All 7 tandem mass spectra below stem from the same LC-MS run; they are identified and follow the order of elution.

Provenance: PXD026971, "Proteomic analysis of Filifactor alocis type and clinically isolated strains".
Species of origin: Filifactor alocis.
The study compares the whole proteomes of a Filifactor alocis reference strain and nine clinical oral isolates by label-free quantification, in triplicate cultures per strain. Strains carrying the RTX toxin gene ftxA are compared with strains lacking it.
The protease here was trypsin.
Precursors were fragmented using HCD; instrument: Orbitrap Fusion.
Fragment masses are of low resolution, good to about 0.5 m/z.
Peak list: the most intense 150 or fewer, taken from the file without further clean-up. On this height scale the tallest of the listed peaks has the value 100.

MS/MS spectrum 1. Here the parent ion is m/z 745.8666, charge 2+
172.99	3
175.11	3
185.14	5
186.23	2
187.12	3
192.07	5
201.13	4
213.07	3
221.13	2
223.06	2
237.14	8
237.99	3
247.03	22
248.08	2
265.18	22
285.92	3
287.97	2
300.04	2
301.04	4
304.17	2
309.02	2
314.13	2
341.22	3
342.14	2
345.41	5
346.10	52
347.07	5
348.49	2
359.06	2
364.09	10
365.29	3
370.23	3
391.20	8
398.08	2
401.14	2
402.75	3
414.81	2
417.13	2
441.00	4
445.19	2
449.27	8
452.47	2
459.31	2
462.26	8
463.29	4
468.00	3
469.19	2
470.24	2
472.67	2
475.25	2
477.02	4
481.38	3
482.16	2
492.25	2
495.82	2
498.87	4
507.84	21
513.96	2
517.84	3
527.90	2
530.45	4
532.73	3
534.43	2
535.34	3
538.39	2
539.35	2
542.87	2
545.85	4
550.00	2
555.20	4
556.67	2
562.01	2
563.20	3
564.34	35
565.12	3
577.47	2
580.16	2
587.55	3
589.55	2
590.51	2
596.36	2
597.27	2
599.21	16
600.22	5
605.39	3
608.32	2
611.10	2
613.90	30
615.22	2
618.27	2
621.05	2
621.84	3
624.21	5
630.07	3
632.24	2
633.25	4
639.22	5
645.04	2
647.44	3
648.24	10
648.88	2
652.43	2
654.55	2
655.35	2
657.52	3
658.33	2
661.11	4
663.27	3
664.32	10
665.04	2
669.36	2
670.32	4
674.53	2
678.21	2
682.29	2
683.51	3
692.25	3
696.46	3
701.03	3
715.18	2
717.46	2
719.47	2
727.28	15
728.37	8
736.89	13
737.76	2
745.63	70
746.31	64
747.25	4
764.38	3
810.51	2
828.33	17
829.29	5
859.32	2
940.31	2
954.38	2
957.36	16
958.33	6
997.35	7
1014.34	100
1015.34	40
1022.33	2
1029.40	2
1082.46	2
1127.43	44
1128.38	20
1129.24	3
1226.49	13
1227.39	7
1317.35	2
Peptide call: YTVIGETQHASER
Reliability: 0.99
Explained intensity: 57%
Protein match: Copper amine oxidase domain protein (HMPREF0389_00784, D6GQ09)
Ions assigned: 175.11 y1; 237.14 a2; 247.03 b2-H2O; 265.18 b2; 304.17 y2; 346.10 b3-H2O; 364.09 b3; 391.20 y3; 449.27 a4; 462.26 y4; 507.84 y9++; 564.34 y10++; 599.21 y5; 600.22 y5 M+1; 613.90 y11++; 663.27 b6; 664.32 y12++; 727.28 y6; 728.37 y6 M+1; 736.89 parent-H2O++; 764.38 b7; 828.33 y7; 829.29 y7 M+1; 957.36 y8; 958.33 y8 M+1; 997.35 y9-NH3; 1014.34 y9; 1015.34 y9 M+1; 1029.40 b9; 1127.43 y10; 1128.38 y10 M+1; 1226.49 y11; 1227.39 y11 M+1

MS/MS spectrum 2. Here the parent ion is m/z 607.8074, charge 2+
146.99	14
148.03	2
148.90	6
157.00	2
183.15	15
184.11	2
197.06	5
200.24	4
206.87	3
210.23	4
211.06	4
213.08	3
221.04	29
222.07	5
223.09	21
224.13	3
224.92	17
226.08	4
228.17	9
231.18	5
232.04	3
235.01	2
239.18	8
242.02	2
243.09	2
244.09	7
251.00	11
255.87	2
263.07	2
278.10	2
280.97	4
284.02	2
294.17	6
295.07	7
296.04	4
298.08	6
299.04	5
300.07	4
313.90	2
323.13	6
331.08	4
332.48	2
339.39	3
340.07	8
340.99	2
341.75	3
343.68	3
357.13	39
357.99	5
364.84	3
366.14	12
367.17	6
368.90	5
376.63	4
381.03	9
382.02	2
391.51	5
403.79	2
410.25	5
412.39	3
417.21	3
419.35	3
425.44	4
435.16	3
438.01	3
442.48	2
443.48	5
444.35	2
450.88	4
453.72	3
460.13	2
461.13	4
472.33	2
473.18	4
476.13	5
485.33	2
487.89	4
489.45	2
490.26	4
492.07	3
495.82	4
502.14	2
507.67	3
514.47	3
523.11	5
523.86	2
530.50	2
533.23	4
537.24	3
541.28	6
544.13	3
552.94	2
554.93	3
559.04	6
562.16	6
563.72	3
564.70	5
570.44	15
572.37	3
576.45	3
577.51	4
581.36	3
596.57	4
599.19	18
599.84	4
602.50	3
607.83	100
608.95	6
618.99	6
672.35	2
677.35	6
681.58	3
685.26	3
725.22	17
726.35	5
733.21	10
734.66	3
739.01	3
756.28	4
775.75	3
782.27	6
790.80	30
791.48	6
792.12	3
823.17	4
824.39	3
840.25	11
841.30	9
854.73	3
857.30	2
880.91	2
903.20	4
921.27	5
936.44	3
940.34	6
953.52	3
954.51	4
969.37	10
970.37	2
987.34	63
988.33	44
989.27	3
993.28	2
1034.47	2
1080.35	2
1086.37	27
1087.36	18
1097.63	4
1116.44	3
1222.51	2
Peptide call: KVFDTNESFK
Reliability: 0.99
Explained intensity: 29%
Protein match: Arginine deiminase (arcA, D6GTZ4)
Ions assigned: 146.99 y1; 211.06 b2-NH3; 228.17 b2; 294.17 y2; 357.13 b3-H2O; 357.99 b3-H2O M+1; 381.03 y3; 382.02 y3 M+1; 473.18 b4-NH3; 725.22 y6; 726.35 y6 M+1; 840.25 y7; 921.27 b8; 969.37 y8-H2O; 987.34 y8; 988.33 y8 M+1; 1086.37 y9; 1087.36 y9 M+1

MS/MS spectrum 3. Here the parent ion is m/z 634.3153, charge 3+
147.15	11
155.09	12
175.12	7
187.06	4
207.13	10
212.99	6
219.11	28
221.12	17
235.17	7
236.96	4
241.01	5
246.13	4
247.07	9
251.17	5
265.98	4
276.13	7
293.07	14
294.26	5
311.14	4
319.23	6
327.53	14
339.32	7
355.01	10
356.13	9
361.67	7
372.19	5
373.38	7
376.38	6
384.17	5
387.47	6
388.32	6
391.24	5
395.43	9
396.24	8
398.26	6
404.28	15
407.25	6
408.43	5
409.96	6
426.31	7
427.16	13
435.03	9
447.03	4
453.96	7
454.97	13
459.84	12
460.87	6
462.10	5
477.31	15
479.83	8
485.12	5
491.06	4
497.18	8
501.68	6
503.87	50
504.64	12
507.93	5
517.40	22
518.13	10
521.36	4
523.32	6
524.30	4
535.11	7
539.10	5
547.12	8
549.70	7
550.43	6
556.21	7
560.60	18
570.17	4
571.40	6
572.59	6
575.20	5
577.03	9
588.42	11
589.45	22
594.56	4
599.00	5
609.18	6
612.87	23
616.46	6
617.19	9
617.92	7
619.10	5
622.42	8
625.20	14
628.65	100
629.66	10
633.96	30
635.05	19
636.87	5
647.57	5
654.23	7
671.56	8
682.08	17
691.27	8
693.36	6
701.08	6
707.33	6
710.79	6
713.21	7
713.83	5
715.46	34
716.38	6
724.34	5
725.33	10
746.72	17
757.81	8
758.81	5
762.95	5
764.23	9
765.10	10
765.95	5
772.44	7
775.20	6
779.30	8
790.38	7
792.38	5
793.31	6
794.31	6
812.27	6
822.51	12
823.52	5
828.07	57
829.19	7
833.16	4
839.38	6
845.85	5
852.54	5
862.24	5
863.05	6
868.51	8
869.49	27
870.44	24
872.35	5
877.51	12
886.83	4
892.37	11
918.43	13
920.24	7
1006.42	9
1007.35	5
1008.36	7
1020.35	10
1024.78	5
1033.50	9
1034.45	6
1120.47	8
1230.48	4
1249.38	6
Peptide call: QEDVYFLHGSAHGVSVR
Reliability: 0.99
Explained intensity: 24%
Protein match: Uncharacterized protein (HMPREF0389_00774, D6GPZ9)
Ions assigned: 175.12 y1; 355.01 b3-H2O; 435.03 y9++; 477.31 y13+++; 503.87 y10++; 560.60 y11++; 617.19 b5-H2O; 628.65 parent-H2O+++; 654.23 y6; 715.46 y13++; 725.33 y7; 764.23 b6-H2O; 765.10 y14++ or b6-NH3; 812.27 y8; 822.51 y15++; 869.49 y9; 1006.42 y10; 1007.35 y10 M+1

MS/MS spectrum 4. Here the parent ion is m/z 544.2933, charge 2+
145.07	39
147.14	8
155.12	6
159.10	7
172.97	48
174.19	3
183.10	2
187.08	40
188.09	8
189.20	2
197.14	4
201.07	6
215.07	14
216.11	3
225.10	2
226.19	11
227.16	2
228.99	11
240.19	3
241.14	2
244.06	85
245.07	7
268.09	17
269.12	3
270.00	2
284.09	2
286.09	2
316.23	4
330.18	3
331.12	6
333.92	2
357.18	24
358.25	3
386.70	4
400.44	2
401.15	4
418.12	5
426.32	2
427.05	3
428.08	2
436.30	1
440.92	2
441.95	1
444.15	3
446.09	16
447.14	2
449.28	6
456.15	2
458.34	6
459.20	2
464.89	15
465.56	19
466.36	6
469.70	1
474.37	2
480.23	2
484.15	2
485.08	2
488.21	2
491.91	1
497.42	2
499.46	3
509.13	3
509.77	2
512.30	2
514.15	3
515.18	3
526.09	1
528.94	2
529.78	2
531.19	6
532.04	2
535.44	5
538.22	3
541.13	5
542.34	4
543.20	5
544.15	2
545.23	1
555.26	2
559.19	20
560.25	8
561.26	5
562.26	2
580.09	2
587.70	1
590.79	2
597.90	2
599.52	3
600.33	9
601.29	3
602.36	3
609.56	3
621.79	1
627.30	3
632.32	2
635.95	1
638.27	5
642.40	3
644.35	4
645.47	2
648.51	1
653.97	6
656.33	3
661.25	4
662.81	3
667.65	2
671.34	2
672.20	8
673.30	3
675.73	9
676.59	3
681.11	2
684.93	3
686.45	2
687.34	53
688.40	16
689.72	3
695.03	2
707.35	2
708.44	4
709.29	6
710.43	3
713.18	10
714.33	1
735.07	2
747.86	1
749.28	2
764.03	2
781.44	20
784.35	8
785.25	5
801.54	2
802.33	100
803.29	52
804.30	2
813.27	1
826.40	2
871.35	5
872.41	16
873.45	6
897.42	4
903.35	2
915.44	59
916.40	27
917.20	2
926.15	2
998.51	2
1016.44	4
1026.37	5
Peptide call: ATIDSGWLPK
Reliability: 0.99
Explained intensity: 53%
Protein match: Electron transfer flavoprotein FAD-binding domain protein (etfA, D6GPW9)
Ions assigned: 145.07 a2; 147.14 y1; 159.10 immonium W; 172.97 b2; 226.19 y2-H2O; 244.06 y2; 268.09 b3-H2O; 357.18 y3; 358.25 y3 M+1; 401.15 b4; 488.21 b5; 600.33 y5; 601.29 y5 M+1; 687.34 y6; 688.40 y6 M+1; 713.18 b7-H2O; 714.33 b7-H2O M+1; 784.35 y7-H2O; 802.33 y7; 803.29 y7 M+1; 897.42 y8-H2O; 915.44 y8; 916.40 y8 M+1; 1016.44 y9

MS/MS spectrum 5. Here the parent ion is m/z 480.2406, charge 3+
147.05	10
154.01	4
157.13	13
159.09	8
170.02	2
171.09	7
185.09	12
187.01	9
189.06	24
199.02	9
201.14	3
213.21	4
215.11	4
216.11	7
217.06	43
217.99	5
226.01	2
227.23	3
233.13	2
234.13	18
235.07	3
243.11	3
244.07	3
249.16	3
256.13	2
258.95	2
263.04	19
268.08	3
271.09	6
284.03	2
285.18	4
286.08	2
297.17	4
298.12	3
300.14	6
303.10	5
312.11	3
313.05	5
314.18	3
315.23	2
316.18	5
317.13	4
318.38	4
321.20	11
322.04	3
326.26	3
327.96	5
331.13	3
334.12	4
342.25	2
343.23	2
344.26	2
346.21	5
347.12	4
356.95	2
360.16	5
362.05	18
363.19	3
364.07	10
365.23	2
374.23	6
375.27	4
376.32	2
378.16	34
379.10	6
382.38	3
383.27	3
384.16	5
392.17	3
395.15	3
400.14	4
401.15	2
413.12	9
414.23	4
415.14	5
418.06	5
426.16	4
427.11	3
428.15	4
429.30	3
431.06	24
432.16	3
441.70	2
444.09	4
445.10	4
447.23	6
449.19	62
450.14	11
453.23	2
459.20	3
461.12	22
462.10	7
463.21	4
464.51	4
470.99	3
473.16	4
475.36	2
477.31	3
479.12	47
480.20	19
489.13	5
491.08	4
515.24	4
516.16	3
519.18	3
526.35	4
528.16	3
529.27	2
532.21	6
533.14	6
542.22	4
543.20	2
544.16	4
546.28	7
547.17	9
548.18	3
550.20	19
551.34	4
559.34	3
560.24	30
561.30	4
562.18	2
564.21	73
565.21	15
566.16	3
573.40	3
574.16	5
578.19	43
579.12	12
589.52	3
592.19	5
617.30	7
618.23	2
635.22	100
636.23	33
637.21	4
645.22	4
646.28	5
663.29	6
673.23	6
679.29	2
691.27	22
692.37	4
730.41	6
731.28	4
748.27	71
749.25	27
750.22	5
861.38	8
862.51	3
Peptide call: SEFDVILADAGSSK
Reliability: 0.99
Explained intensity: 56%
Protein match: Large ribosomal subunit protein bL12 (rplL, D6GQ77)
Ions assigned: 147.05 y1; 189.06 a2; 199.02 b2-H2O; 217.06 b2; 234.13 y2; 321.20 y3; 364.07 b3; 365.23 b3 M+1; 378.16 y4; 379.10 y4 M+1; 449.19 y5; 450.14 y5 M+1; 461.12 b4-H2O; 462.10 b4-H2O M+1; 547.17 y6-NH3; 548.18 y6-NH3 M+1; 550.20 a5; 560.24 b11++ or b5-H2O; 564.21 y6; 565.21 y6 M+1; 578.19 b5; 579.12 b5 M+1; 635.22 y7; 636.23 y7 M+1; 691.27 b6; 692.37 b6 M+1; 748.27 y8; 749.25 y8 M+1; 861.38 y9; 862.51 y9 M+1

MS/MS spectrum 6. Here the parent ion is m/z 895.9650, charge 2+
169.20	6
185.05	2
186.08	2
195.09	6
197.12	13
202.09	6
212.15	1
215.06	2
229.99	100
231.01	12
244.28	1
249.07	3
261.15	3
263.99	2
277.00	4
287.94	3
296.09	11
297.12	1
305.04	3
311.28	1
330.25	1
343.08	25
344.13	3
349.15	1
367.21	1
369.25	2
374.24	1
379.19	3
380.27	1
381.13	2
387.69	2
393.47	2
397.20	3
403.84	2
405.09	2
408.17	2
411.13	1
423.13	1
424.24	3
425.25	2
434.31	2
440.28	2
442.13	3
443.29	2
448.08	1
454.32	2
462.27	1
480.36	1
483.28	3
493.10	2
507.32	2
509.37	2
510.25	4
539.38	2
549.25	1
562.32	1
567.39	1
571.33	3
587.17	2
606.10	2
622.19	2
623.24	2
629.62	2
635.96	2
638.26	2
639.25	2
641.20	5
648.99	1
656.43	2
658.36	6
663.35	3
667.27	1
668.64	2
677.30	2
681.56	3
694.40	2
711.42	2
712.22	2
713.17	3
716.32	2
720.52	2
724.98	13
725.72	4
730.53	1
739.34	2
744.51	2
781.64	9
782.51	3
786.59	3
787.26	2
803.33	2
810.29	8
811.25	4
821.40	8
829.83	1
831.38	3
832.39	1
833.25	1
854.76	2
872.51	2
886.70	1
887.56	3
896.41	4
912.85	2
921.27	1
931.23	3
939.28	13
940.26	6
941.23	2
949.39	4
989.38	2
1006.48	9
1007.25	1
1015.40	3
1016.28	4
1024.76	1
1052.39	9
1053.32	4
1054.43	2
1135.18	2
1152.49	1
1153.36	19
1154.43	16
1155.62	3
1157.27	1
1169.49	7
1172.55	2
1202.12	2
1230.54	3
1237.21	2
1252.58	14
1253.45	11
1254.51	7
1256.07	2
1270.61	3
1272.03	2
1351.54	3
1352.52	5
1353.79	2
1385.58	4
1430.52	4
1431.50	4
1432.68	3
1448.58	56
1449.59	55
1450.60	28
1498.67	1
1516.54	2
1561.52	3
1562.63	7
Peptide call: TQIPVVTLEFNDEGTK
Reliability: 0.99
Explained intensity: 52%
Protein match: Multifunctional fusion protein (secD, E8RKA1)
Ions assigned: 202.09 a2; 229.99 b2; 305.04 y3; 343.08 b3; 440.28 b4; 638.26 b6; 711.42 a7; 724.98 y13++; 781.64 y14++; 810.29 y7; 811.25 y7 M+1; 939.28 y8; 940.26 y8 M+1; 1052.39 y9; 1053.32 y9 M+1; 1153.36 y10; 1154.43 y10 M+1; 1252.58 y11; 1253.45 y11 M+1; 1351.54 y12; 1430.52 y13-H2O; 1431.50 y13-NH3; 1432.68 y13-NH3 M+1; 1448.58 y13; 1449.59 y13 M+1

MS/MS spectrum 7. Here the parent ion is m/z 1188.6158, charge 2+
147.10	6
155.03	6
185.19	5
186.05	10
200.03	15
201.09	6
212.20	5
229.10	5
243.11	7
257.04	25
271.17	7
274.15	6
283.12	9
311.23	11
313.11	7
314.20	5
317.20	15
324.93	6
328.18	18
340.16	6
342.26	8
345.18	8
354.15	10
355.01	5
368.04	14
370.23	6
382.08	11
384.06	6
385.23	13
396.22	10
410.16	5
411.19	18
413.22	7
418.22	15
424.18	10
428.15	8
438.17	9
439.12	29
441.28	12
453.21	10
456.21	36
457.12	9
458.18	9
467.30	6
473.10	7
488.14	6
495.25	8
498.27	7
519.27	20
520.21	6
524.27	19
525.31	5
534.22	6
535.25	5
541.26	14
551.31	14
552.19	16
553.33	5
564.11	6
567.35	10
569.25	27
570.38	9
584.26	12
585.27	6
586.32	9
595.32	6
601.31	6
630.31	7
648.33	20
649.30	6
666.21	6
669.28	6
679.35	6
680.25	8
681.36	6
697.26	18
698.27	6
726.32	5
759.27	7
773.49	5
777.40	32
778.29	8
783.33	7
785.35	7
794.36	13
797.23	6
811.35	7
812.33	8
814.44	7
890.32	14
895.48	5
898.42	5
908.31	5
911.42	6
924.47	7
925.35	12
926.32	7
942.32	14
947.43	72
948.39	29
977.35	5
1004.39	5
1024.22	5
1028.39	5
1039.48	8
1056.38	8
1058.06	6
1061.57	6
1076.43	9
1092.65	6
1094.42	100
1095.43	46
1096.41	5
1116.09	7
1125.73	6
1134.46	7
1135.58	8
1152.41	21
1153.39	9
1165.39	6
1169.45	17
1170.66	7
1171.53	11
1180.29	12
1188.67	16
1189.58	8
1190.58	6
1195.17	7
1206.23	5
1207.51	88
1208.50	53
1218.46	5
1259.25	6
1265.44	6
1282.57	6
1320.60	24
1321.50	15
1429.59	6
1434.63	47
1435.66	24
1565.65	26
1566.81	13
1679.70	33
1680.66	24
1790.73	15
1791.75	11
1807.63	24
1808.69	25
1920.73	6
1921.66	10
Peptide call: GAAGQAIQNMNIIFGLEETTGLK
Reliability: 0.99
Explained intensity: 68%
Protein match: N-acetyl-gamma-glutamyl-phosphate reductase (argC, D6GTX7)
Ions assigned: 147.10 y1; 200.03 b3; 229.10 a4; 243.11 y2-NH3; 257.04 b4; 317.20 y3; 368.04 b5-NH3; 385.23 b5; 418.22 y4; 428.15 a6; 438.17 b6-H2O; 439.12 b6-NH3; 456.21 b6; 457.12 b6 M+1; 519.27 y5; 520.21 y5 M+1; 541.26 a7; 551.31 b7-H2O; 552.19 b7-NH3; 553.33 b7-NH3 M+1; 569.25 b7; 570.38 b7 M+1; 630.31 y6-H2O; 648.33 y6; 649.30 y6 M+1; 669.28 a8; 679.35 b8-H2O; 680.25 b8-NH3; 697.26 b8; 698.27 b8 M+1; 759.27 y7-H2O; 777.40 y7; 778.29 y7 M+1; 794.36 b9-NH3; 811.35 b9; 890.32 y8; 924.47 b10-H2O; 925.35 b10-NH3; 926.32 b10-NH3 M+1; 942.32 b10; 947.43 y9; 948.39 y9 M+1; 1028.39 a11; 1039.48 b11-NH3; 1056.38 b11; 1076.43 y10-H2O; 1094.42 y10; 1095.43 y10 M+1; 1152.41 b12-NH3; 1153.39 b12-NH3 M+1; 1169.45 b12; 1207.51 y11; 1208.50 y11 M+1; 1265.44 b13-NH3; 1282.57 b13; 1320.60 y12; 1321.50 y12 M+1; 1429.59 b14; 1434.63 y13; 1435.66 y13 M+1; 1565.65 y14; 1566.81 y14 M+1; 1679.70 y15; 1680.66 y15 M+1; 1790.73 y16-NH3; 1791.75 y16-NH3 M+1; 1807.63 y16; 1808.69 y16 M+1